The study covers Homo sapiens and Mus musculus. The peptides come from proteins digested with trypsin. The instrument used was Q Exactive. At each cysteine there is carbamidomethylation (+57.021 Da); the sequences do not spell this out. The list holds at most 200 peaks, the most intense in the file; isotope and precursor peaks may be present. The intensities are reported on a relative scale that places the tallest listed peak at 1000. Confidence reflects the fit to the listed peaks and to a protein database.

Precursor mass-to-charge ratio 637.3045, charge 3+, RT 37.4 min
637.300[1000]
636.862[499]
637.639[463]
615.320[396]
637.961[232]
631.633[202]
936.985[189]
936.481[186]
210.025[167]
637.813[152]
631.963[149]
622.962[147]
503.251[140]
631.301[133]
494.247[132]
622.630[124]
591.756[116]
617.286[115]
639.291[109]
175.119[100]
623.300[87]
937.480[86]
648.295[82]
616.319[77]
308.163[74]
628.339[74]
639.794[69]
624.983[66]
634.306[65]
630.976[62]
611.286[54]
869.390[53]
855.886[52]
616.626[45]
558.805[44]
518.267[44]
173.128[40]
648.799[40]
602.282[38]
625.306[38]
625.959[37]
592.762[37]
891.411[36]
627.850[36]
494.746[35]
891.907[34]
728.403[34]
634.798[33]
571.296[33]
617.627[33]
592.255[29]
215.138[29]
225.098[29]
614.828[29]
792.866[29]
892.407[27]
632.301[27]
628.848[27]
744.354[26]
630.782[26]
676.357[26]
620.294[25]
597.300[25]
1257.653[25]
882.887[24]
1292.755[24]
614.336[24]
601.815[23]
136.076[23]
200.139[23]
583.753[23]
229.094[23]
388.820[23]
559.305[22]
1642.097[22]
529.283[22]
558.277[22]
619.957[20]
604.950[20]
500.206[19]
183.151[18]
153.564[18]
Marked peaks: {"175.119": "y1", "518.267": "y5", "728.403": "y7", "855.886": "y16^2", "891.411": "y17^2", "200.139": "b2", "615.320": "b6", "308.163": "b6^2", "591.756": "b11^2", "648.295": "b12^2", "611.286": "y11-NH3^2", "882.887": "y17-NH3^2", "597.300": "b6-H2O", "639.291": "b12-H2O^2", "631.301": "prec-H2O^3", "631.633": "prec-NH3^3", "637.300": "prec^3", "592.255": "b11^2 iso1", "592.762": "b11^2 iso2", "616.319": "b6 iso1", "631.963": "prec-NH3^3 iso1", "632.301": "prec-NH3^3 iso2", "637.639": "prec^3 iso1", "639.794": "b12-H2O^2 iso1", "648.799": "b12^2 iso1", "891.907": "y17^2 iso1", "892.407": "y17^2 iso2"}
Peptide matches:
- KATEGQGSEQKIPGATNR and a calcium ion in place of two protons (+37.947 Da), position not fixed by the fragments (about even)
Observed mass: 1908.892 Da